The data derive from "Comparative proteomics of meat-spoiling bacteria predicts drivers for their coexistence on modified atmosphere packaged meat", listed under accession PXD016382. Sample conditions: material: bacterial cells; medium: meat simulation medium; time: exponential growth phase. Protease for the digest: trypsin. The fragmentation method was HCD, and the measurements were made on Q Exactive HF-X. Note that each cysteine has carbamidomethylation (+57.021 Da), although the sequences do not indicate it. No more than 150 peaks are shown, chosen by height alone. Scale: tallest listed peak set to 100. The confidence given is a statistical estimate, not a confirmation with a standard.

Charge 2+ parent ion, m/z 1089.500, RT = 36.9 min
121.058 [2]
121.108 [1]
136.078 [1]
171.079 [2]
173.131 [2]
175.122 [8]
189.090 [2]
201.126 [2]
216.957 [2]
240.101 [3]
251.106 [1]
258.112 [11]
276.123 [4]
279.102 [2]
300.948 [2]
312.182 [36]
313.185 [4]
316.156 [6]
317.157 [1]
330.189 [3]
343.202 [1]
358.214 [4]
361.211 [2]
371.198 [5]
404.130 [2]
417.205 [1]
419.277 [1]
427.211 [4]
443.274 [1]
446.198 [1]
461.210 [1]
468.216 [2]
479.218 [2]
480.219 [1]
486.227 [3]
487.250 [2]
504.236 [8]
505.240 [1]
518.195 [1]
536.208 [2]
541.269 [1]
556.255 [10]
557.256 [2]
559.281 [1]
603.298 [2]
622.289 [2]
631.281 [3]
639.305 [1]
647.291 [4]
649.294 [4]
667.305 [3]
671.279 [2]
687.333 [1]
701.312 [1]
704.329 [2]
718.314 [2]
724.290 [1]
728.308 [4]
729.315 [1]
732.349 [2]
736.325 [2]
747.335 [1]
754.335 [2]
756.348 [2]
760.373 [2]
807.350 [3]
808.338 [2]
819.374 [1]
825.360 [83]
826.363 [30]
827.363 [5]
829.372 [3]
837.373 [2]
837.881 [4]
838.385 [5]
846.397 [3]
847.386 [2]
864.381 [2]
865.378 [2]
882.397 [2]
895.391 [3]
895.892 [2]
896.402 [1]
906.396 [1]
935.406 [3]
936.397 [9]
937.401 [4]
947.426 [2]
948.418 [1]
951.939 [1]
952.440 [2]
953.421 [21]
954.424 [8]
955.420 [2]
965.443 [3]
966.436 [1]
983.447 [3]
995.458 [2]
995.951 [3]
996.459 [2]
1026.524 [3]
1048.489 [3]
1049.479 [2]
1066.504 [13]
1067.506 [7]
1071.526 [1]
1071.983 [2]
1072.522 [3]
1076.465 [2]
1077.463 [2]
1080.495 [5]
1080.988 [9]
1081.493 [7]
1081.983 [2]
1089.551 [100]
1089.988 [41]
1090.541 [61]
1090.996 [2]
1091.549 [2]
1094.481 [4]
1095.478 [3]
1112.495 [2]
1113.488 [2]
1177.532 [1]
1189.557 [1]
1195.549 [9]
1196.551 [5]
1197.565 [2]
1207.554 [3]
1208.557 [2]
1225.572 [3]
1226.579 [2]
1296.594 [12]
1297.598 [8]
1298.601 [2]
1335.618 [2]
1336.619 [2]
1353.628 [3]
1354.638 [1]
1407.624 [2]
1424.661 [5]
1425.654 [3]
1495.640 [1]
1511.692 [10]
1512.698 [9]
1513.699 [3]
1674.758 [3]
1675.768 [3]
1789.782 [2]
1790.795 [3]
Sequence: STSIDYSQTEIQPGDEDHR
Confidence: 99%
PTMs: none
Elemental formula: C89H136N26O38
Matched intensity: 63%
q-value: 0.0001
Protein match: tRNA uridine 5-carboxymethylaminomethyl modification enzyme MnmG (trmF, A0A1D2KGJ1)
Protein positions: 209-227
Observed mass: 2176.985 Da
Fragment ions: 136.08 Y immonium; 171.08 b2-H2O; 173.13 int SI-CO; 175.12 y1; 189.09 b2; 201.13 int SI; 251.11 int YS; 258.11 b3-H2O; 276.12 b3; 279.10 int DY; 312.18 y2; 313.19 y2 iso1; 316.16 int SID; 317.16 int SID iso1; 371.20 b4-H2O; 417.21 int TSID; 427.21 y3; 446.20 int SQTE; 479.22 int SIDY; 480.22 int YSQT; 486.23 b5-H2O; 504.24 b5; 505.24 b5 iso1; 556.26 y4; 557.26 y4 iso1; 639.31 a6; 649.29 b6-H2O; 667.31 b6; 671.28 y5; 728.31 y6; 729.32 y6 iso1; 736.33 b7-H2O; 747.34 y13-H2O++; 754.34 b7; 756.35 y13++; 807.35 y7-H2O; 808.34 y7-NH3; 825.36 y7; 826.36 y7 iso1; 827.36 y7 iso2; 829.37 y14-NH3++; 837.88 y14++; 838.39 y14++ iso1; 864.38 b8-H2O; 865.38 b8-H2O iso1; 882.40 b8; 895.39 y15++; 895.89 y15++ iso1; 896.40 y15++ iso2; 935.41 y8-H2O; 936.40 y8-NH3; 937.40 y8-NH3 iso1; 951.94 y16++; 952.44 y16++ iso1; 953.42 y8; 954.42 y8 iso1; 955.42 y8 iso2; 965.44 b9-H2O; 983.45 b9; 995.46 y17++; 995.95 y17++ iso1; 996.46 y17++ iso2; 1048.49 y9-H2O; 1049.48 y9-NH3; 1066.50 y9; 1067.51 y9 iso1; 1080.50 prec-H2O++; 1080.99 prec-NH3++; 1081.49 prec-NH3++ iso1; 1094.48 b10-H2O; 1095.48 b10-H2O iso1; 1112.50 b10; 1177.53 y10-H2O; 1195.55 y10; 1196.55 y10 iso1; 1197.57 y10 iso2; 1207.55 b11-H2O; 1208.56 b11-H2O iso1; 1225.57 b11; 1226.58 b11 iso1; 1296.59 y11; 1297.60 y11 iso1; 1298.60 y11 iso2; 1335.62 b12-H2O; 1336.62 b12-H2O iso1; 1353.63 b12; 1354.64 b12 iso1; 1407.62 y12-NH3; 1424.66 y12; 1425.65 y12 iso1; 1511.69 y13; 1512.70 y13 iso1; 1513.70 y13 iso2; 1674.76 y14; 1675.77 y14 iso1; 1789.78 y15; 1790.80 y15 iso1